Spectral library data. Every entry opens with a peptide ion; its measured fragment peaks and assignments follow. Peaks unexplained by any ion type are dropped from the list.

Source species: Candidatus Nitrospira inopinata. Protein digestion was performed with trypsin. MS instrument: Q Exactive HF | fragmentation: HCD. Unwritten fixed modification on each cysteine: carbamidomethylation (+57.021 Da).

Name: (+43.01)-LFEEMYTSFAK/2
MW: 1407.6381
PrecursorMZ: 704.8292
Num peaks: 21
120.081 100 Imm-F
129.103 62 a1
136.076 19 Imm-Y
147.113 13 y1
157.097 43 b1
218.150 12 y2
249.124 11 int(FE-CO)
259.093 11 int(EE)
277.119 30 int(FE)
304.166 25 b2
365.219 10 y3
406.162 19 int(FEE)
433.209 16 b3
452.250 23 y4
553.300 31 y5
562.253 10 b4
716.364 28 y6
847.401 19 y7
976.447 25 y8
1105.487 27 y9
1252.553 18 y10
Probability correct: 90%

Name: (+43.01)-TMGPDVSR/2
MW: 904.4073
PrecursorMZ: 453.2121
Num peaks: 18
70.066 18 Imm-P
72.082 9 Imm-V
74.061 48 Imm-T
104.053 83 Imm-M
117.066 9 a1
145.061 26 b1
175.119 25 y1
213.087 9 int(PD)
258.091 22 b2-H2O
262.151 12 y2
270.108 6 int(GPD)
287.154 33 y5^2+
315.664 8 y6^2+
361.220 29 y3
476.247 14 y4
573.300 39 y5
630.322 100 y6
761.361 25 y7
Probability correct: 90%